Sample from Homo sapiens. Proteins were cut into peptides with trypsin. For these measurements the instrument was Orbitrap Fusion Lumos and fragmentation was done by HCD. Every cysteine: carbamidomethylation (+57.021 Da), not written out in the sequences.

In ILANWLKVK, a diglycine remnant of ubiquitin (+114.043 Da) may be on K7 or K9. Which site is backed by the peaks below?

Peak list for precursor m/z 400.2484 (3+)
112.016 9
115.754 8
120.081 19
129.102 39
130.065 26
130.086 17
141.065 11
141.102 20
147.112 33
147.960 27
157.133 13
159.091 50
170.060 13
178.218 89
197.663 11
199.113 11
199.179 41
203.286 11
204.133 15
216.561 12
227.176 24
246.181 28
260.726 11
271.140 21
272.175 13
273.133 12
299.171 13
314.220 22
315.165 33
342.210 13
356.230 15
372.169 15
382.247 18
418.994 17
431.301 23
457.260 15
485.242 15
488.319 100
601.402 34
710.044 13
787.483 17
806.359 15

The peptide is ILANWLK[GG]VK; the site is K7. Placement on K7 fits y1 at 147.112 and y2 at 246.181; placement on K9 does not.

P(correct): 0.99
Peak assignments:
| m/z | ion |
|---|---|
| 129.102 | y1-H2O |
| 130.086 | y1-NH3 |
| 147.112 | y1 |
| 159.091 | immonium W |
| 199.179 | a2 |
| 227.176 | b2 |
| 246.181 | y2 |
| 299.171 | int. LAN |
| 372.169 | int. ANW |
| 488.319 | y3 |
| 601.402 | y4 |
| 787.483 | y5 |